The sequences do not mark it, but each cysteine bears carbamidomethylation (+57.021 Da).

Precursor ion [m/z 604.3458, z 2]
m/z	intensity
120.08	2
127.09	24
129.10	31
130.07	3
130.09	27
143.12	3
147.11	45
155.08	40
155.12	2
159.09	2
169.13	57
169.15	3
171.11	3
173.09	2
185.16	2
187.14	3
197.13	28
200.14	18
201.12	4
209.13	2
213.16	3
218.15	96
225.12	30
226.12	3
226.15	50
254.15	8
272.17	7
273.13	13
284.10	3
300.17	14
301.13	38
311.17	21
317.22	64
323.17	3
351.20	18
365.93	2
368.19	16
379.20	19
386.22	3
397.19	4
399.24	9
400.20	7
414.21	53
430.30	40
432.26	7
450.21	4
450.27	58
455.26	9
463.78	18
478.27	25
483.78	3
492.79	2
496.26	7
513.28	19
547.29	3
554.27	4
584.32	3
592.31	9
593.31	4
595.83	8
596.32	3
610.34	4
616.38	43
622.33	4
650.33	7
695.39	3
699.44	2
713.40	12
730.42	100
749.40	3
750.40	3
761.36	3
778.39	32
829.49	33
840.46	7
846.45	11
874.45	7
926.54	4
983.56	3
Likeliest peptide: (pyro)-QLGPVNWLVAK (high)
Chemical formula: C58H90N14O14 | Share of listed intensity explained: 84% | Protein: Alkylhydroperoxidase AhpD family core domain-containing protein (A4S10_00491, A0A045HTV1) | Location: 18-28 | Observed mass: 1206.677 Da
Fragment ions:
| m/z | ion |
|---|---|
| 127.09 | int(GP-CO) |
| 129.10 | y1-H2O |
| 130.09 | y1-NH3 |
| 143.12 | int(LG-CO) |
| 147.11 | y1 |
| 155.08 | int(GP) |
| 159.09 | imm W |
| 171.11 | int(LG) |
| 185.16 | int(LV-CO) |
| 197.13 | a2 |
| 200.14 | y2-H2O |
| 201.12 | y2-NH3 |
| 213.16 | int(LV) |
| 218.15 | y2 |
| 225.12 | b2 |
| 254.15 | a3 |
| 272.17 | int(WL-CO) |
| 273.13 | int(NW-CO) |
| 300.17 | int(WL) |
| 301.13 | int(NW) |
| 311.17 | int(PVN) |
| 317.22 | y3 |
| 351.20 | a4 |
| 368.19 | int(GPVN) |
| 379.20 | b4 |
| 399.24 | int(WLV) |
| 400.20 | int(VNW) |
| 414.21 | int(NWL) |
| 430.30 | y4 |
| 450.27 | a5 |
| 455.26 | y8-NH3++ |
| 463.78 | y8++ |
| 478.27 | b5 |
| 483.78 | y9-NH3++ |
| 513.28 | int(VNWL) |
| 592.31 | b6 |
| 593.31 | b6 iso1 |
| 595.83 | parent-NH3++ |
| 596.32 | parent-NH3++ iso1 |
| 610.34 | int(PVNWL) |
| 616.38 | y5 |
| 713.40 | y6-NH3 |
| 730.42 | y6 |
| 750.40 | a7 |
| 761.36 | b7-NH3 |
| 778.39 | b7 |
| 829.49 | y7 |
| 874.45 | b8-NH3 |
| 926.54 | y8 |
| 983.56 | y9 |

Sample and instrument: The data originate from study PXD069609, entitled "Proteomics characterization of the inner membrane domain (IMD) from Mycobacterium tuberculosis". Organism of origin: Mycobacterium tuberculosis TBR27. Digest: trypsin. Acquired on Q Exactive.